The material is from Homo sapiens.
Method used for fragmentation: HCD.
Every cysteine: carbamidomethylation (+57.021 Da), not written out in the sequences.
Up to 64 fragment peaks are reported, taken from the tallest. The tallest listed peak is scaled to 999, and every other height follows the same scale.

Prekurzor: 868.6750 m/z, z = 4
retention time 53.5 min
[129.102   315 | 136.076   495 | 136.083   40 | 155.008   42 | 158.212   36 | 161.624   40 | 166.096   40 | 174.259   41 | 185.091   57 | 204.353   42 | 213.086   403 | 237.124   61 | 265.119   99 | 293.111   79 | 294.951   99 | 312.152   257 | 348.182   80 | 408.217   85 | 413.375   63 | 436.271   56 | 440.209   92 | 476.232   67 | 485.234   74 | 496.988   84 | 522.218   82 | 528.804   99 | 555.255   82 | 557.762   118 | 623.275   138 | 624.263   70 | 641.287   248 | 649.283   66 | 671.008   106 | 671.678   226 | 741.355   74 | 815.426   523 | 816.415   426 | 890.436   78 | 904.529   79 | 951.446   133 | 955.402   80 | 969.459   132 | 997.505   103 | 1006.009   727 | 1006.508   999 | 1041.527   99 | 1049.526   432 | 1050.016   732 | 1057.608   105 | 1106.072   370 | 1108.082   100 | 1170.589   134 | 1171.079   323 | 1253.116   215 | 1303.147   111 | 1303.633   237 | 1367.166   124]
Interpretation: PDVGANSVQTYELSPSEHFELDLKPLQENSK (highly likely, 90%)
Elemental formula: C152H235N39O54
Precursor error: -3.8 ppm
Intensity explained: 62%
Order not shown by the fragments: P1-D2, G4-A5, N6-S7, V8-T10, P15-D22, L23-K24, P25-E28, N29-K31
Peak annotations:
348.182 y3
815.426 y7
408.217 y7++
528.804 y9++
1006.009 y17++
671.008 y17+++
1049.526 y18++
1106.072 y19++
1170.589 y20++
213.086 b2
312.152 b3
440.209 b5
641.287 b7
969.459 b10
129.102 y1-H2O
997.505 y17-NH3++
623.275 b7-H2O
624.263 b7-NH3
951.446 b10-H2O
185.091 a2
237.124 int TY-CO
265.119 int TY
293.111 int YE
485.234 int LQEN
522.218 int QTYE
136.076 Y immonium
1006.508 y17++ M+1